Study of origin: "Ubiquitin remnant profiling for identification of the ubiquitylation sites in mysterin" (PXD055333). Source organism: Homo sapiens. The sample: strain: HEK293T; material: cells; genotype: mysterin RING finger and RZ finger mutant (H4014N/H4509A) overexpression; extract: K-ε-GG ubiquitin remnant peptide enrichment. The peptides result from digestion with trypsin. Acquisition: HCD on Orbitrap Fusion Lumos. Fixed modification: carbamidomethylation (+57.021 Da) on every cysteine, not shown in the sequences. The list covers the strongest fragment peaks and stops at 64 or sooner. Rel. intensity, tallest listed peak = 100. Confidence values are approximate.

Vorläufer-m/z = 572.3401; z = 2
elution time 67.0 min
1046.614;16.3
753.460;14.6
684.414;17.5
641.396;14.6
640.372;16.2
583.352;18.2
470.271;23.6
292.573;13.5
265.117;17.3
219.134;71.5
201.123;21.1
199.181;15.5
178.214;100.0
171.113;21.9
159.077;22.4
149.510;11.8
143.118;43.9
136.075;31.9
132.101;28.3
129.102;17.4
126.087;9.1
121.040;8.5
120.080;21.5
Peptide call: AVNK(+114.04)LLTASL (0.99)
Mods: a diglycine remnant of ubiquitin on K4; Formula: C50H90N14O16; Theoretical neutral mass: 1142.6659 Da; Mass error: -0.2 ppm; Source protein: DDB1- and CUL4-associated factor 16 (DCAF16, Q9NXF7); Protein positions: 207-216; Precursor neutral mass: 1142.666 Da
What each peak is:
132.101	y1
219.134	y2
171.113	b2
640.372	b5
753.460	b6
201.123	y2-H2O
143.118	a2
470.271	NK(+114.04)L internal
583.352	NK(+114.04)LL internal